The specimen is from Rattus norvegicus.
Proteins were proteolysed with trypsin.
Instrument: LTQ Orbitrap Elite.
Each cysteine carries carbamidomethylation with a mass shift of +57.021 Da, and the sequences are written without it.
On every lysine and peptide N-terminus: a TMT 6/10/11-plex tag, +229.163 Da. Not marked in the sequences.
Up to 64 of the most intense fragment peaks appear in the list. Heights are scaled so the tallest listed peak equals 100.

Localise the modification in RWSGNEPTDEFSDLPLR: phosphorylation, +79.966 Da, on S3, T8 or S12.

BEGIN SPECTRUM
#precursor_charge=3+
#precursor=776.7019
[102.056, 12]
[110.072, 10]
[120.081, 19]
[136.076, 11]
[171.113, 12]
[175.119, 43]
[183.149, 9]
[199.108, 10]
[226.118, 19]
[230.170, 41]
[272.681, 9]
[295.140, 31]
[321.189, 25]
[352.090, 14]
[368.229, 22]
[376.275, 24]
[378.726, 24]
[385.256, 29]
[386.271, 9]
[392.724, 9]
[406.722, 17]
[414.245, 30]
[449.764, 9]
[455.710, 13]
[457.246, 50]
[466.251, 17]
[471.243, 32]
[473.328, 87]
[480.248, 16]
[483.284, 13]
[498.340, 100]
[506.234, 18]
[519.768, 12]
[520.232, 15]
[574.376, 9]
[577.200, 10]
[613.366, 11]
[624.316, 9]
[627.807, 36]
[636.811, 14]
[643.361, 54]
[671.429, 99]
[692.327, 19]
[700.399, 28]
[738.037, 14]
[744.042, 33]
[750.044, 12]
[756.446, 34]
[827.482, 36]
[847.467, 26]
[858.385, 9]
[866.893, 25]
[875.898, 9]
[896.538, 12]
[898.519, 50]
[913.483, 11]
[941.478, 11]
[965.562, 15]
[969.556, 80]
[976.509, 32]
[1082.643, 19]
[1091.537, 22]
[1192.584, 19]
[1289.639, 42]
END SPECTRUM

b6++ at 520.232, y10 at 1192.584 and y11 at 1289.639 can be matched with the modification on S3, but not with it on T8. The site that agrees with y6 at 700.399, y8 at 976.509 and y11 at 1289.639 is S3 and not S12. The modified residue is S3: RWS(ph)GNEPTDEFSDLPLR.

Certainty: 99%
Fragment ions: 498.340: y4; 175.119: y1; 1289.639: y11; 230.170: tag ion; 627.807: b9-H3PO4++; 744.042: p-H3PO4+++; 976.509: y8; 471.243: b6-H3PO4++; 385.256: y3; 700.399: y6; 847.467: y7; 866.893: b13-H3PO4++; 321.189: b3-H3PO4++; 368.229: y3-NH3; 1091.537: y9; 1192.584: y10; 120.081: immonium F; 692.327: b10-H3PO4++; 406.722: b5-H3PO4++; 480.248: y8-NH3++; 520.232: b6++; 636.811: y11-NH3++; 455.710: b5++; 519.768: b7-H3PO4++; 102.056: immonium E; 171.113: int. PT-CO; 613.366: y5; 941.478: b6-H3PO4; 199.108: int. PT; 386.271: b1